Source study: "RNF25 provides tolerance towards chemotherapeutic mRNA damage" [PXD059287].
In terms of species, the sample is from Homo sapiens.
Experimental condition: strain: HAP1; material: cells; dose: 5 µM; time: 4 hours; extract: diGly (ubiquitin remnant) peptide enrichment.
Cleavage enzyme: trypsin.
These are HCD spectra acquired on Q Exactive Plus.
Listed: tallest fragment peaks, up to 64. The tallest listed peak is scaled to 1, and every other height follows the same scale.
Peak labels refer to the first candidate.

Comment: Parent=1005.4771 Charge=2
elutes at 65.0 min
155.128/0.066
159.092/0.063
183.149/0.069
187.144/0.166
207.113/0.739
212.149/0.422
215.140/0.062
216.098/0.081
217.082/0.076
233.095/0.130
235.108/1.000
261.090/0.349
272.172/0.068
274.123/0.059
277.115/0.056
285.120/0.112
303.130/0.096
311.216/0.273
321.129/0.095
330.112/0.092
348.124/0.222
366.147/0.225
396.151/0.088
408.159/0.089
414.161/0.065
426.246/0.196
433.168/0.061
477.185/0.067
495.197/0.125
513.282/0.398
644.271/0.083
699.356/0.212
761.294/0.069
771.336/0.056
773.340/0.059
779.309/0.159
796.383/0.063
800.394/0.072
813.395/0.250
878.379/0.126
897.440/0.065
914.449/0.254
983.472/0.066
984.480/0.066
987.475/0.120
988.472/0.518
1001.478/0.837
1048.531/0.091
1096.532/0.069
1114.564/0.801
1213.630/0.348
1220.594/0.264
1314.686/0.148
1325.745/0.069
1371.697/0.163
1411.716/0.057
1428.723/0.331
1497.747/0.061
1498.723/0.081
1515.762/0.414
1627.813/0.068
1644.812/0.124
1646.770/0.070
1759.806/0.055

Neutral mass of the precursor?
2008.940 Da. Working: subtract the proton mass 1.00728 from the m/z, then multiply by 2.

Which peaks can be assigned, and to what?
y1 155.128, imm W 159.092, a2 207.113, y2 212.149, internal-TN 216.098, internal-ES 217.082, internal-ME-CO 233.095, b2 235.108, internal-ME 261.090, internal-STN-H2O 285.120, internal-STN 303.130, y3 311.216, internal-MES-H2O 330.112, internal-MES 348.124, b3 366.147, internal-FME 408.159, y4 426.246, b4-H2O 477.185, b4 495.197, y5 513.282, y6 699.356, b8-H2O 779.309, y7-NH3 796.383, y7 813.395, b9-H2O 878.379, y8 914.449, y9-H2O 983.472, y9-H2O M+1 984.480, y9 1001.478, y10-H2O 1096.532, y10 1114.564, y11 1213.630, y12 1314.686, y13 1371.697, y14-NH3 1411.716, y14 1428.723, y15-H2O 1497.747, y15-NH3 1498.723, y15 1515.762, y16 1644.812

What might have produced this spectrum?
1. SFMESGGTVLSTNWSDVGK(+8.01) 99%

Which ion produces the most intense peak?
m/z 235.108 is labelled b2, which refers to the first 2 residues (SF), charge 1+.

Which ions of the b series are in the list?
b2, b3 and b4.

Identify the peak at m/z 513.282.
m/z 513.282 is labelled y5, which refers to the last 5 residues (SDVGK), charge 1+.

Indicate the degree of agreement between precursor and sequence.
That is an error of +5.2 ppm, since the calculated m/z is 1005.4719.